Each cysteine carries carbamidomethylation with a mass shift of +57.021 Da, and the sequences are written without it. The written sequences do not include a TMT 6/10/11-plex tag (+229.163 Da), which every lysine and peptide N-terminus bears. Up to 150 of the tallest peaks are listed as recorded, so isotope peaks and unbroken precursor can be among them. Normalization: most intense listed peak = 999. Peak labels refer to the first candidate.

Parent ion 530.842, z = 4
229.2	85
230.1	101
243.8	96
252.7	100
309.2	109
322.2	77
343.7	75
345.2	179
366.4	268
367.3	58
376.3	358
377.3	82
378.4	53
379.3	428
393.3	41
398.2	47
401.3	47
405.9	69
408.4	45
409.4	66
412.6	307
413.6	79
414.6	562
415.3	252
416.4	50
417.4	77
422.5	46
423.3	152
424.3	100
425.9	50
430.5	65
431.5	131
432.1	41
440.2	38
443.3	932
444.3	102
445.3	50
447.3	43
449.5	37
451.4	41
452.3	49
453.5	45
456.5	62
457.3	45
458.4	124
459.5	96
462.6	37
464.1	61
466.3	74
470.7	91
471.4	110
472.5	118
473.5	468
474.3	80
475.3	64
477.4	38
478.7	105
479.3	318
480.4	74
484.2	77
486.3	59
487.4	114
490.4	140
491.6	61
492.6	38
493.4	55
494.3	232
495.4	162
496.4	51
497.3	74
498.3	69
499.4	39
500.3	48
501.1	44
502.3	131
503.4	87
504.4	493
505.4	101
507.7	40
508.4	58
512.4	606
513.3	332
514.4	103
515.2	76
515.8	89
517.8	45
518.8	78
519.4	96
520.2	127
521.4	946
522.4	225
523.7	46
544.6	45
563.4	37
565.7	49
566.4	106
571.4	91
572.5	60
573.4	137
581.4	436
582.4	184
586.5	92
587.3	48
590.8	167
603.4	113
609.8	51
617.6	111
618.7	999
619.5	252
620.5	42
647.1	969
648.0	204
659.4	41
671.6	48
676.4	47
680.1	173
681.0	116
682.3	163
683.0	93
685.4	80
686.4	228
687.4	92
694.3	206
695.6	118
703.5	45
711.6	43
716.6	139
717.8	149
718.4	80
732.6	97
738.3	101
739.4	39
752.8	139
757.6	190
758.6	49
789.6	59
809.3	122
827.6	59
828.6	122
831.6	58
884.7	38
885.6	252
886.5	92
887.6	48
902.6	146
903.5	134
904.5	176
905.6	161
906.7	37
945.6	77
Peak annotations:
376.3  y1 +K
504.4  y2 +Q
827.6  y5 +PLL
618.7  y9++
647.1  y10++ +G
573.4  b3 +ETL
686.4  b4 +I
757.6  b5 +A
828.6  b6 +A
885.6  b7 +G
752.8  b13++
809.3  b14++ +L
377.3  y1 isotope
505.4  y2 isotope
687.4  b4 isotope
758.6  b5 isotope
886.5  b7 isotope
Proposed sequence: ETLIAAGPVVLPLLQK
Confidence: secure, 99%
PTMs: only the fixed ones
Calculated mass: 2119.3386 Da
Intensity explained: 22%
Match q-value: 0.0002
Protein match: 1-deoxy-D-xylulose 5-phosphate reductoisomerase (dxr, Q31N26)
Species: Synechococcus elongatus
Order not shown by the fragments: E1-L3, P8-L11, P12-L13

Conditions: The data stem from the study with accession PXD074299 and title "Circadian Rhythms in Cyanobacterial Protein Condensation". The origin of the sample is Synechococcus elongatus PCC 7942 = FACHB-805. The sample: strain: PCC 7942; time: dusk; extract: insoluble pellet fraction. Digestion was done with trypsin. Setup: Orbitrap Fusion Lumos, CID. Fragments were measured at unit resolution, so match them within 0.5 m/z.